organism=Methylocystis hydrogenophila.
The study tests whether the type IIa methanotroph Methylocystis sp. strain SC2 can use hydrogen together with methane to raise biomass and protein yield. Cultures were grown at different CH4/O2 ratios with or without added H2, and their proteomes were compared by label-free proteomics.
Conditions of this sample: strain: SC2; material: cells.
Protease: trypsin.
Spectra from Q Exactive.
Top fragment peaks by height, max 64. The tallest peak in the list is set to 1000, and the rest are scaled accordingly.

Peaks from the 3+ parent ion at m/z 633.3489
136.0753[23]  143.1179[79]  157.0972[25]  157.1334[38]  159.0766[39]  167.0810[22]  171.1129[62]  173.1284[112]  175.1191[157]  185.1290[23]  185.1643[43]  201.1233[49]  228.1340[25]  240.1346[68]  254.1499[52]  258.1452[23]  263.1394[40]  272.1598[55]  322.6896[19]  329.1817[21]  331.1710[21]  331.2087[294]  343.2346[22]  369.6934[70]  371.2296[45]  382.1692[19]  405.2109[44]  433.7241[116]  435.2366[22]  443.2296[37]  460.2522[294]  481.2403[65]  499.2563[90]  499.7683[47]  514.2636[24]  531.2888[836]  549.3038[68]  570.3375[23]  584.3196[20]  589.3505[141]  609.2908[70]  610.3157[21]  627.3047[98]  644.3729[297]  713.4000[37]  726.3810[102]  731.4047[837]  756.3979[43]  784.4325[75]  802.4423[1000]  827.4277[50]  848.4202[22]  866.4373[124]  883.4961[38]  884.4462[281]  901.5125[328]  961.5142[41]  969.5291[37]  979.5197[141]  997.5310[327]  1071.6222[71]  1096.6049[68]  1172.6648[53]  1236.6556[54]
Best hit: AGPSSVGAVTGLVASIAEGVR
Match confidence: near certain, 99%
Other contenders: none in contention
Modified residues: none | Chemical formula: C81H140N24O28 | Calculated mass: 1897.0269 Da | Precursor error: -1.1 ppm | Observed mass: 1897.025 Da | Residues the ladder does not order: A1-V6, G7-A8, G19-V20
Peak labels: 143.1179 internal-AV-CO, 157.0972 internal-VG, 157.1334 internal-IA-CO, 159.0766 internal-TG, 171.1129 internal-AV, 173.1284 internal-VT-CO, 175.1191 y1, 185.1290 internal-IA, 201.1233 internal-VT, 228.1340 internal-VGA, 240.1346 internal-VTG-H2O, 254.1499 internal-AVT-H2O, 258.1452 internal-VTG, 272.1598 internal-AVT, 322.6896 y6++, 329.1817 internal-GAVT, 331.2087 y3, 371.2296 internal-VTGL, 382.1692 b5-H2O, 443.2296 y4-NH3, 460.2522 y4, 481.2403 b6-H2O, 499.2563 b6, 514.2636 y5-NH3, 531.2888 y5, 627.3047 b8, 644.3729 y6, 713.4000 y7-H2O, 726.3810 b9, 731.4047 y7, 784.4325 y8-H2O, 802.4423 y8, 827.4277 b10, 866.4373 b11-H2O, 883.4961 y9-H2O, 884.4462 b11, 901.5125 y9, 979.5197 b12-H2O, 997.5310 b12, 1071.6222 y11, 1096.6049 b13, 1172.6648 y12, 1236.6556 b15-H2O